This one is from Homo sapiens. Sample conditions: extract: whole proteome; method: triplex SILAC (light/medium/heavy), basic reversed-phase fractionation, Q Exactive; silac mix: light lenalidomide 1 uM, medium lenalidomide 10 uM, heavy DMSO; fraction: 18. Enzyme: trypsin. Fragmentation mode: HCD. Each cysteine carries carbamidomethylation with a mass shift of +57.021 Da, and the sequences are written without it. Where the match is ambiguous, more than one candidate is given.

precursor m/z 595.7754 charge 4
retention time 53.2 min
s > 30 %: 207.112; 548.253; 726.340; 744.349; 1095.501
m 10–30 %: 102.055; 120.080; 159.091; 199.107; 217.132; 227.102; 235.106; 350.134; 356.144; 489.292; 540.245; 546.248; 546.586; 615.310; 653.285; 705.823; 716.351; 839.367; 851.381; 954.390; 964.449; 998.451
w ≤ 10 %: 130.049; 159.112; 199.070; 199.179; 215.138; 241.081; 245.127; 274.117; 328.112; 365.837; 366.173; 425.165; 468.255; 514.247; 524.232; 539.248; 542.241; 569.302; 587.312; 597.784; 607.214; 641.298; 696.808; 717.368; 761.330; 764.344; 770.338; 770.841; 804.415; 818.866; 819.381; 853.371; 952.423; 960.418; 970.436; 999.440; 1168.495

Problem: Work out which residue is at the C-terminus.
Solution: K = lysine.

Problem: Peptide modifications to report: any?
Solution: No modification to report.

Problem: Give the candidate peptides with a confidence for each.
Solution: EIRSEEPEESVPFSCDWRK [almost certain, 99%]

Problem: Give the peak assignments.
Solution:
102.055: a1
120.080: imm F
159.091: imm W
199.107: internal EP-CO
207.112: internal FS-CO
215.138: a2
217.132: internal PF-CO
227.102: internal EP
235.106: internal FS
245.127: internal PF
356.144: internal EEP
365.837: y8(3+)
468.255: b4-H2O
489.292: y3
539.248: y8-H2O(2+)
542.241: internal PEESV
546.248: y13(3+)
546.586: y13(3+)+i
548.253: y8(2+)
587.312: a5
597.784: y9(2+)
607.214: internal PFSCD
615.310: b5
641.298: y10(2+)
696.808: y11-H2O(2+)
705.823: y11(2+)
716.351: a6
726.340: b6-H2O
744.349: b6
761.330: y12-H2O(2+)
764.344: y5
770.338: y12(2+)
770.841: y12(2+)+i
818.866: y13(2+)
851.381: y6
952.423: b8-H2O
970.436: b8
998.451: y7
1095.501: y8
1168.495: b10-H2O

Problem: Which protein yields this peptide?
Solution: Cathepsin W (CTSW, P56202), residues 118 to 136.